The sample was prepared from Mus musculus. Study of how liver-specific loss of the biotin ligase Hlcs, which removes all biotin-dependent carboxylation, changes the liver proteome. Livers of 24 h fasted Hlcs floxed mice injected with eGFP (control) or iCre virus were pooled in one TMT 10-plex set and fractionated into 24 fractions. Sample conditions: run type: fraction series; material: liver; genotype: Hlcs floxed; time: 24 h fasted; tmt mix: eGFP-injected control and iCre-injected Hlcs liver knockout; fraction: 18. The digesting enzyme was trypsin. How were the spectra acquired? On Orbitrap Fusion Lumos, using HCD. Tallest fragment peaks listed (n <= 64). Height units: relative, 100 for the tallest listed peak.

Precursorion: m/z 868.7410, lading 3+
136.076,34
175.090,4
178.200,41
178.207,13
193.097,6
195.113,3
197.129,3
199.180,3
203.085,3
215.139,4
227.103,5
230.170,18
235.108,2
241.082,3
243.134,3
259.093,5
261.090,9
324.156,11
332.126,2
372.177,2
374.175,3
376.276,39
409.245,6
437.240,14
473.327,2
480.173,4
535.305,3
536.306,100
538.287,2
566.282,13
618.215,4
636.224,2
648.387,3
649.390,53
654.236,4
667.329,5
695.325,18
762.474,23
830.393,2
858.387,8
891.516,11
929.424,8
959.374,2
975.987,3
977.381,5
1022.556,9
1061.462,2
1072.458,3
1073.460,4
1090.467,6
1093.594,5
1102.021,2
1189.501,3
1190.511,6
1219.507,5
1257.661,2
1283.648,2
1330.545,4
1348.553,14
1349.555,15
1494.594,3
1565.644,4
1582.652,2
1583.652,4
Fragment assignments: {"136.076": "Y immonium", "175.090": "int. AM-CO", "193.097": "a(2)", "195.113": "int. PP", "203.085": "int. AM", "215.139": "int. EI-CO", "227.103": "int. PE", "230.170": "tag ion", "235.108": "int. YA", "241.082": "int. EE-H2O", "243.134": "int. EI", "259.093": "int. EE", "261.090": "int. ME", "324.156": "int. PPE", "332.126": "int. AME", "372.177": "int. EIE", "374.175": "int. MEL", "376.276": "y(1)", "437.240": "int. PPEI", "480.173": "b(5)", "536.306": "y(2)", "566.282": "int. PPEIE", "636.224": "b(7)-H2O", "649.390": "y(3)", "654.236": "b(7)", "695.325": "int. PPEIEE", "762.474": "y(4)", "891.516": "y(5)", "959.374": "b(10)-H2O", "975.987": "y(14)++", "977.381": "b(10)", "1022.556": "y(6)", "1072.458": "b(11)-H2O", "1073.460": "b(11)-H2O isotope", "1090.467": "b(11)", "1093.594": "y(7)", "1219.507": "b(12)", "1330.545": "b(13)-H2O", "1348.553": "b(13)", "1349.555": "b(13) isotope", "1582.652": "b(15)", "1583.652": "b(15) isotope"}
Suggested sequence: GYGDSSSPPEIEEYAMELLC[+57.0215]K[+229.1629]
Reliability: confident
Modifications: carbamidomethylation on C20 and a TMT 6/10/11-plex tag on K21 | Precursor error: +1.4 ppm | Explained intensity: 79% | Bond coverage: 13 of 20 | Organism: Mus musculus | Observed mass: 2603.201 Da | Order not shown by the fragments: G1-S5, P8-E10